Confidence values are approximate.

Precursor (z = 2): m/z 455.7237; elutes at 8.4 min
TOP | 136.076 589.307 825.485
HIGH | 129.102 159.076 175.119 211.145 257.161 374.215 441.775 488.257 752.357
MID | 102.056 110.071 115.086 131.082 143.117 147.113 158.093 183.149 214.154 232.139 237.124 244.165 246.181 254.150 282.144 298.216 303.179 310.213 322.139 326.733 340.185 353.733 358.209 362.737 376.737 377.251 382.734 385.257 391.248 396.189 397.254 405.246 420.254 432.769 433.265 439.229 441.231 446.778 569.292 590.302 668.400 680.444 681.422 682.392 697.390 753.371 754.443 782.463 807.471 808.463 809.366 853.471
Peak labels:
m/z 175.119: y1 +R
m/z 232.139: y2 +G
m/z 303.179: y3 +A
m/z 374.215: y4 +A
m/z 488.257: y5 +N
m/z 589.307: y6 +T
m/z 752.357: y7 +Y
m/z 159.076: b2 +TG
m/z 322.139: b3 +Y
m/z 158.093: y1-NH3
m/z 396.189: y8-H2O(2+)
m/z 131.082: a2
m/z 136.076: imm. Y
Best hit: TGYTNAAGR (prob. 99%)
Modified residues: none | Molecular formula: C37H59N13O14 | Share of listed intensity explained: 41% | Bonds covered: 7 of 8 | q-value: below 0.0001 | Source protein: Serine-type D-Ala-D-Ala carboxypeptidase (Amuc_0444, B2UNH0) | Organism: Akkermansia muciniphila | Observed mass: 909.433 Da | Stretches of unproven order: T1-G2

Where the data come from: Sampled organism(s): Akkermansia muciniphila ATCC BAA-835. Conditions of this sample: strain: MucT (ATCC BAA-835); material: cells; medium: basal medium; treatment: vehicle control; time: 12 h. Peptides were produced with trypsin as the protease. MS instrument: Orbitrap Exploris 480 | fragmentation: HCD.